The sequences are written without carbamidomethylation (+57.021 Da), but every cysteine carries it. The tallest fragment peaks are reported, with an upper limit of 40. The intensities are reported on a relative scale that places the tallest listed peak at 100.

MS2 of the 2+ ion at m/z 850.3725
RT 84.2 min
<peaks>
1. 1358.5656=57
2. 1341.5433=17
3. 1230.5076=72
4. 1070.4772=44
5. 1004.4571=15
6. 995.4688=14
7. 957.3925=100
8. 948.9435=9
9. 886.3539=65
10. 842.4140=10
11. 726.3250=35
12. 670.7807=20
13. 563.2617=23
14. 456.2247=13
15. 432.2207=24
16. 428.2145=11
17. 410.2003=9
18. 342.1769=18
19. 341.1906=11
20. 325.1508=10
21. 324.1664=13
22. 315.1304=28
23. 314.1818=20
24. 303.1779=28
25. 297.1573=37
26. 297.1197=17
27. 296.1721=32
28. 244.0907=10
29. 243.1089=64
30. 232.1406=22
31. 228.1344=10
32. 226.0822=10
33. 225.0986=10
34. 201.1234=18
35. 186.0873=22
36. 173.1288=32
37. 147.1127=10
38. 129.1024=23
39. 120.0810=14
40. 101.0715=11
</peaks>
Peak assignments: y2 +GR 232.1406, y3 +A 303.1779, y4 +E 432.2207, y5 +M 563.2617, y6 +Y 726.3250, y7 +C 886.3539, y8 +A 957.3925, y9 +L 1070.4772, y10 +C 1230.5076, y11 +Q 1358.5656, b2 +AN 186.0873, b3 +G 243.1089, b4 +V 342.1769, y11-NH3 1341.5433, y11-H2O 2+ 670.7807, b3-H2O 225.0986, b3-NH3 226.0822, b4-H2O 324.1664, b4-NH3 325.1508, a4 314.1818, internal-VQ 228.1344, immonium Q 101.0715
Call: ANGVQCLACYMEAGR (confidence 0.99)
Modifications: only the fixed ones
Calculated mass: 1698.7276 Da
Error: +1.7 ppm
Explained intensity: 69%
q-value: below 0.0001
Protein: UPAR/Ly6 domain-containing protein (1810065E05Rik, Q9D8K1)
Protein positions: 120-134
Order not shown by the fragments: A1-N2, G14-R15

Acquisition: Species sampled: Mus musculus. MTBE/MeOH/NH4Cl extraction; protein pellet lysed in urea, reduced, alkylated, trypsin digested, C18 desalted; nanoLC Q Exactive HF-X, DDA, positive mode. Recorded for this sample: genotype: wild type; health: healthy. enzyme=trypsin. Fragmentation: HCD; instrument: Q Exactive HF-X.